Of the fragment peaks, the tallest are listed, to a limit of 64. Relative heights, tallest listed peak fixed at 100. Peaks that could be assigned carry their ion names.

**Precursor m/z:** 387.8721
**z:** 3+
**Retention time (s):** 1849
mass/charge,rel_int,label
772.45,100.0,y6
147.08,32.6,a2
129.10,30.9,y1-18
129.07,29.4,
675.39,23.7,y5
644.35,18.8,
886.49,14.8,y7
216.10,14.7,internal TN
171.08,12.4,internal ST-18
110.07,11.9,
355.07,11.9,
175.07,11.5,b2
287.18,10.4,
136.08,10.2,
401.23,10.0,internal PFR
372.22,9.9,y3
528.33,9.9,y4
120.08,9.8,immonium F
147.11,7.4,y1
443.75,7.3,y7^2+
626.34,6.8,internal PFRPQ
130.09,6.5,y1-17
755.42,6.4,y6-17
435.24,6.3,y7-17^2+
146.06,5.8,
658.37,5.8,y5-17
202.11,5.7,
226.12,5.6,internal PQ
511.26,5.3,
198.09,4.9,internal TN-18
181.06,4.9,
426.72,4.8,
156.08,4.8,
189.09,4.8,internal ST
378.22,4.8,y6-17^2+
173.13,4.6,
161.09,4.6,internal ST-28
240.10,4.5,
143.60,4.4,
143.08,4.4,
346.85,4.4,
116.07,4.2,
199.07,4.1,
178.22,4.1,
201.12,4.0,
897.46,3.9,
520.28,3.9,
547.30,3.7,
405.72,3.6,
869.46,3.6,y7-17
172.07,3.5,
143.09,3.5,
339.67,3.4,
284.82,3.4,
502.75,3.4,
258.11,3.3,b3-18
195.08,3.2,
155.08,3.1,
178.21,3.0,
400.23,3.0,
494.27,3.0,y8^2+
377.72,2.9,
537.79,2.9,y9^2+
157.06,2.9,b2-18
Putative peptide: SSTNPFRPQK (prob. 99%)
Modifications: none | Theoretical neutral mass: 1160.5938 Da | Precursor mass error: +0.6 ppm | Explained intensity: 64% | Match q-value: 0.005 | Order not shown by the fragments: P8-Q9

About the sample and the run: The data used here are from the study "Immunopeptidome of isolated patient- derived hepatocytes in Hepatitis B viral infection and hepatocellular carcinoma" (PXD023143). Material from Homo sapiens was analysed. Recorded for this sample: extract: HLA-I bound peptides (immunoprecipitation). The experiment did not involve protease digestion of the sample. The mass spectrometer used was Orbitrap Fusion Lumos, with HCD as the fragmentation method.